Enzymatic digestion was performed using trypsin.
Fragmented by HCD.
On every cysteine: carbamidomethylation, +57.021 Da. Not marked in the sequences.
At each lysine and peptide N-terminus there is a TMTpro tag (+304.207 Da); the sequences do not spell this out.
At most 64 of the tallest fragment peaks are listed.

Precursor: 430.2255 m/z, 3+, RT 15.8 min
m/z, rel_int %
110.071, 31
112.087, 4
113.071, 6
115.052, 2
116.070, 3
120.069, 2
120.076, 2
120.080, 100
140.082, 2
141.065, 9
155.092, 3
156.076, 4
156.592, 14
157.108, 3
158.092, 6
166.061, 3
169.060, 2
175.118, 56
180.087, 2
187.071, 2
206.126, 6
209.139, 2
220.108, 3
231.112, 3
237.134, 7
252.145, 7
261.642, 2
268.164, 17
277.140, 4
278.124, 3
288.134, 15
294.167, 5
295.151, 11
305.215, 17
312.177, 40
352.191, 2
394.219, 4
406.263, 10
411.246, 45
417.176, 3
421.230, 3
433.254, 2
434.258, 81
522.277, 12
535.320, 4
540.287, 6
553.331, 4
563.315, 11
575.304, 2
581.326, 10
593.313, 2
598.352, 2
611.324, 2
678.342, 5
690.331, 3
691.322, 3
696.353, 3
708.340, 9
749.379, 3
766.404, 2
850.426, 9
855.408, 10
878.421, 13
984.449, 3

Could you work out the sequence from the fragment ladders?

The precursor ion (m/z 430.2255, charge 3+) has a neutral mass of 1287.655 Da.

y series, read from the C-terminus, starting from water plus a proton (19.018):
y1 175.118: +156.100 = R
y2 312.177: +137.059 = H
y3 411.246: +99.069 = V
y4 540.287: +129.041 = E
y5 611.324: +71.037 = A
y6 708.340: +97.016 = N(-17.03)
y7 855.408: +147.068 = F
Subtracting the last y ion from MH+: 433.25 = E with the terminal +304.21

The b ions, taken from the N-terminus, build up from a proton (1.007):
b1 434.258: +433.251 = E with the terminal +304.21
b2 581.326: +147.068 = F
b3 678.342: +97.016 = N(-17.03)
b4 749.379: +71.037 = A
b5 878.421: +129.042 = E
Taking water and the last b ion from MH+ leaves 392.23 = a gap, left open

EFN[Ammonia-loss]AEVHR is the matched peptide, and its calculated mass is 1287.653 Da.

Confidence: strong, 90%
Peak identities:
mz,ion
175.12,y1
312.18,y2
156.59,y2++
411.25,y3
206.13,y3++
540.29,y4
611.32,y5
708.34,y6
855.41,y7
434.26,b1
581.33,b2
678.34,b3
749.38,b4
878.42,b5
157.11,y1-H2O
158.09,y1-NH3
294.17,y2-H2O
295.15,y2-NH3
394.22,y3-NH3
522.28,y4-H2O
261.64,y4-H2O++
593.31,y5-H2O
690.33,y6-H2O
563.32,b2-H2O
406.26,a1
553.33,a2
850.43,a5
141.07,internal N[Ammonia-loss]A-CO
169.06,internal N[Ammonia-loss]A
209.14,internal VH-CO
237.13,internal VH
110.07,immonium H
112.09,immonium R-NH3
120.08,immonium F
305.22,cleaved tag